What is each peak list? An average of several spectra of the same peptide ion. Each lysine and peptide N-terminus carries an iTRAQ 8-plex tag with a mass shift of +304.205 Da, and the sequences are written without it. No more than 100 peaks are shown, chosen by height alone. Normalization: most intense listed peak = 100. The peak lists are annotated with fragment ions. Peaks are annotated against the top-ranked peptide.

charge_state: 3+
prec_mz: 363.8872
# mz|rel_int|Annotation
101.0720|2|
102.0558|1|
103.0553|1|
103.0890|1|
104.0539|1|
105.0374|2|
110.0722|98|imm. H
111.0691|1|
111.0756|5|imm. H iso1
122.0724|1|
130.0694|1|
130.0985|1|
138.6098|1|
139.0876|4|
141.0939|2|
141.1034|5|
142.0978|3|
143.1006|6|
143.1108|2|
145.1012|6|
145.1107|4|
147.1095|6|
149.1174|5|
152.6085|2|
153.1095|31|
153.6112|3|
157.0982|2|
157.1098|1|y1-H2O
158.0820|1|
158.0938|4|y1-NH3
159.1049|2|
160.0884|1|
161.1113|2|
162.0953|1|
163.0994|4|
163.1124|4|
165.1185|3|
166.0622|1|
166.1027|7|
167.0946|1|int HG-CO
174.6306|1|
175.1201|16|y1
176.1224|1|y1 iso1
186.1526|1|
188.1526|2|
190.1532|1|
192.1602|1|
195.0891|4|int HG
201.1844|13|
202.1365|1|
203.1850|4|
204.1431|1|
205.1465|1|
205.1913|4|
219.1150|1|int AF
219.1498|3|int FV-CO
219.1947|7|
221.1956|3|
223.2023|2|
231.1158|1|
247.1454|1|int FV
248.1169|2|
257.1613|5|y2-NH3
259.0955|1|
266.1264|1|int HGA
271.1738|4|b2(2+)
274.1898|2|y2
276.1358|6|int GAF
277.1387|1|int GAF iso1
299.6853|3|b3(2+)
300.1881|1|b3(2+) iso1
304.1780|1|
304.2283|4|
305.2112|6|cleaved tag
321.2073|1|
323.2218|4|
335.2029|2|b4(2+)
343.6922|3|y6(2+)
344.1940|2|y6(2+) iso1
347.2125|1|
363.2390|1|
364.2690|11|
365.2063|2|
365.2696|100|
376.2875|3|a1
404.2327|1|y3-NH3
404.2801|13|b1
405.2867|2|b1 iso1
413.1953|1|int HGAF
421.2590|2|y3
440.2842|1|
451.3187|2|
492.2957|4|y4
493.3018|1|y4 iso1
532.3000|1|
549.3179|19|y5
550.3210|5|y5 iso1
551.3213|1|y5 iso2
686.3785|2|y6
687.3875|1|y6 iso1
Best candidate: VHGAFVR
Assignment confidence: 0.99
Theoretical neutral mass: 1088.6398 Da | Share of listed intensity explained: 44% | Source protein: DNA translocase FtsK (ftsK, P46889) | Protein's organism: Escherichia coli

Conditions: The specimen is from Escherichia coli. Fragmentation technique: HCD.